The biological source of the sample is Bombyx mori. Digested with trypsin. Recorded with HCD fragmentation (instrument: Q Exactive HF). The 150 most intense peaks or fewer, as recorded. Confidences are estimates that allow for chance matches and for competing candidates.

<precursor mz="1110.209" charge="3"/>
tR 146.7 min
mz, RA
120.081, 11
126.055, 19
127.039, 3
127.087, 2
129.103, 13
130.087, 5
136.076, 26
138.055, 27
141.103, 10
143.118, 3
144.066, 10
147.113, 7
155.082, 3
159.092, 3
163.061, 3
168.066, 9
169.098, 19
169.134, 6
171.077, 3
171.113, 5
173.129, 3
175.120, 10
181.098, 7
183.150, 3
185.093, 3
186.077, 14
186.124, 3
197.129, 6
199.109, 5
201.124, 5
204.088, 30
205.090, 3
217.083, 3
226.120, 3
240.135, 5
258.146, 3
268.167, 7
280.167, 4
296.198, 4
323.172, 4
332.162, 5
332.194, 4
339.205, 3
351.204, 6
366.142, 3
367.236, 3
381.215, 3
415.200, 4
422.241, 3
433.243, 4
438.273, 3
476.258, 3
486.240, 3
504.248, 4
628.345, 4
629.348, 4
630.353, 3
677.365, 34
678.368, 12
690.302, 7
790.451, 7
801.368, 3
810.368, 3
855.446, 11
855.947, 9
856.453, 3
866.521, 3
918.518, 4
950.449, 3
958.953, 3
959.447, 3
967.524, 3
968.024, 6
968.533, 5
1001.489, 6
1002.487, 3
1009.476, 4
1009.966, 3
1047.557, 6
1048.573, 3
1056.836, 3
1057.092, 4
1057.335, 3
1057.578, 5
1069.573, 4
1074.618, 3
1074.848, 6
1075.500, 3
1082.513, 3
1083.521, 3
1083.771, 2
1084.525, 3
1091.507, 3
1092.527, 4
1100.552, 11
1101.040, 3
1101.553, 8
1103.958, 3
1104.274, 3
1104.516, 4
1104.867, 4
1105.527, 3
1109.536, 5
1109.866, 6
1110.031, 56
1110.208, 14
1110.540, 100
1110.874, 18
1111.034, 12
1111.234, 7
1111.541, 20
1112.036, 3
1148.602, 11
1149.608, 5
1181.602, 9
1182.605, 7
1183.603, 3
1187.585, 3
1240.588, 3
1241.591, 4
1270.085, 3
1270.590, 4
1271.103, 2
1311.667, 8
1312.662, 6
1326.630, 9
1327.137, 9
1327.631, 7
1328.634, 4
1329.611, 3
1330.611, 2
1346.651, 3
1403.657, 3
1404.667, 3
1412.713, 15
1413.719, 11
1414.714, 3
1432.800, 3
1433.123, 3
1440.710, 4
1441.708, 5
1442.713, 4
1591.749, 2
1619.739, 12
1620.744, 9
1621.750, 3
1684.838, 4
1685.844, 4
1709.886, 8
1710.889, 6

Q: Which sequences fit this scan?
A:
1) GFGYGHAPTLVSTDSEPTVTYTEQLPFTGQK: very high

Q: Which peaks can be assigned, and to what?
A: 120.081 is imm F, 129.103 is y1-H2O, 130.087 is y1-NH3, 136.076 is imm Y, 147.113 is y1, 258.146 is y2-NH3, 332.194 is y3, 339.205 is QLP internal, 433.243 is y4, 677.365 is y6, 678.368 is y6 isotope, 690.302 is b7, 790.451 is y7, 801.368 is b16-H2O^2+, 810.368 is b16^2+, 855.446 is y15^2+, 855.947 is y15^2+ isotope, 856.453 is y15^2+ 2nd isotope, 918.518 is y8, 958.953 is b19^2+, 959.447 is b19^2+ isotope, 1001.489 is b10, 1002.487 is b10 isotope, 1009.476 is b20^2+, 1047.557 is y9, 1100.552 is b11, 1101.553 is b11 isotope, 1110.208 is prec^3+, 1148.602 is y10, 1149.608 is y10 isotope, 1187.585 is b12, 1270.085 is b24^2+, 1270.590 is b24^2+ isotope, 1311.667 is y11, 1312.662 is y11 isotope, 1326.630 is b25^2+, 1327.137 is b25^2+ isotope, 1327.631 is b25^2+ 2nd isotope, 1403.657 is b14, 1404.667 is b14 isotope, 1412.713 is y12, 1413.719 is y12 isotope, 1414.714 is y12 2nd isotope, 1591.749 is b30^2+, 1619.739 is b16, 1620.744 is b16 isotope, 1621.750 is b16 2nd isotope, 1709.886 is y15, 1710.889 is y15 isotope